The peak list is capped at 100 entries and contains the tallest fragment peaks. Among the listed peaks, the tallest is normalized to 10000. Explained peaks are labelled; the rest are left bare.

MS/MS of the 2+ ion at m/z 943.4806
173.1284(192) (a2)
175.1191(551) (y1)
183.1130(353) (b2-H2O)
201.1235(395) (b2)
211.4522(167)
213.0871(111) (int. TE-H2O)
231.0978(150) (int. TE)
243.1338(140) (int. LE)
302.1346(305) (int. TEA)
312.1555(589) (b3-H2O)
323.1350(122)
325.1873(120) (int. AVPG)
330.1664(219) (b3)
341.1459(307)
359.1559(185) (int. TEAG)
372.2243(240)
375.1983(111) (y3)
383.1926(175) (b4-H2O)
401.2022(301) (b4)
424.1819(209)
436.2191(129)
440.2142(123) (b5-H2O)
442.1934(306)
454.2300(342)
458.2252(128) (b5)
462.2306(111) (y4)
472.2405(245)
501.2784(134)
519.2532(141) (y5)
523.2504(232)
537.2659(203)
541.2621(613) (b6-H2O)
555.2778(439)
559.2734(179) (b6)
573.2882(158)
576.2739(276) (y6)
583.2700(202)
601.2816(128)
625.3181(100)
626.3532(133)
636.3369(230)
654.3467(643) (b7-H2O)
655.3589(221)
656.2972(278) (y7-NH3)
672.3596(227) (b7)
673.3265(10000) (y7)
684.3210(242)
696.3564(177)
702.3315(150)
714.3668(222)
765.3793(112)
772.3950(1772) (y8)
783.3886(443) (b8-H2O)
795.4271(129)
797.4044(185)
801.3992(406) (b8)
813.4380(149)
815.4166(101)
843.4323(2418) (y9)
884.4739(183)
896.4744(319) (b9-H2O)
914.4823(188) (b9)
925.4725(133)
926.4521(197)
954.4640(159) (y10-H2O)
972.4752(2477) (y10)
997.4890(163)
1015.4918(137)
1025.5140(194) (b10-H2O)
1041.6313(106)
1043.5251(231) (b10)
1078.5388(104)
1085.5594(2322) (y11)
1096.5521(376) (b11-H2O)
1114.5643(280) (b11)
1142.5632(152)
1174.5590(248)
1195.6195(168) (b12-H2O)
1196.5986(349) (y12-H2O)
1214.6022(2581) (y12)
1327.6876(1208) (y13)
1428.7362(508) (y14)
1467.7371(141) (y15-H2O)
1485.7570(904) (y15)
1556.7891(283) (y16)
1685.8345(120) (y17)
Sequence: VTEAGTLELEAVPGGSAER (99%)
PTMs: none
Molecular formula: C79H132N22O31
Theoretical neutral mass: 1884.9429 Da
Precursor mass error: +2.0 ppm
Cleavages seen: 16 of 18
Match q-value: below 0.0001
Protein: Hsp70 family protein (H16_A1624, Q0KB65)
Protein positions: 584-602
Neutral mass: 1884.947 Da
Order not fixed by the main ion series: V1-T2, A17-E18

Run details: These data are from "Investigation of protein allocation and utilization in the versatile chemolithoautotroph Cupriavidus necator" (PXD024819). Organism: Cupriavidus necator H16. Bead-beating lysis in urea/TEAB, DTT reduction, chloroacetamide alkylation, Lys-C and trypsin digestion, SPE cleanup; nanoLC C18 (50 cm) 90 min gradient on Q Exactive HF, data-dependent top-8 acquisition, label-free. Sample conditions: strain: H16 (DSM 428); genome: GCA_000009285.2; material: whole cells; setting: chemostat steady state; medium: minimal medium, ammonium limitation (fructose carbon source); dilution rate: 0.25 per hour. The proteins were cleaved with trypsin. Run on Q Exactive HF, fragmented with HCD.